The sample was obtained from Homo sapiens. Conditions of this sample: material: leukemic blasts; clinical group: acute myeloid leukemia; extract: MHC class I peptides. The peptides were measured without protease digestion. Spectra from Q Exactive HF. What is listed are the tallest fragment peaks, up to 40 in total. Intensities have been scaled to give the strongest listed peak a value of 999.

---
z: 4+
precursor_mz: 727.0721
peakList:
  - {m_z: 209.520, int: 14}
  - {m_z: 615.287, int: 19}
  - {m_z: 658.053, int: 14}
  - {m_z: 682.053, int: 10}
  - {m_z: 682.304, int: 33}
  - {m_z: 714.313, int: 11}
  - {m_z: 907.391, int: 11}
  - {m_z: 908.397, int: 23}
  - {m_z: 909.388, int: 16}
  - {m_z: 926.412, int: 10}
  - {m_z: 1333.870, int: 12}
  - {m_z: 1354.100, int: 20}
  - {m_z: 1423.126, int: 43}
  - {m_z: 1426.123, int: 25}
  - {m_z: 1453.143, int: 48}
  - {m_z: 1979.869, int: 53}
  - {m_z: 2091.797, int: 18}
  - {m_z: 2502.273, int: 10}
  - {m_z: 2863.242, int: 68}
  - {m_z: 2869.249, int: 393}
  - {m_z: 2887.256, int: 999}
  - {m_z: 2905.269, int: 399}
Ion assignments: 615.287 is y4, 907.391 is y6, 1979.869 is y14, 926.412 is b7, 908.397 is b7-H2O, 909.388 is b7-NH3, 1354.100 is b20-NH3²⁺, 1453.143 is prec²⁺, 2905.269 is prec
ID: YDRYRGDYDRFYGRDYEYNRY (weak)
Observed mass: 2904.259 Da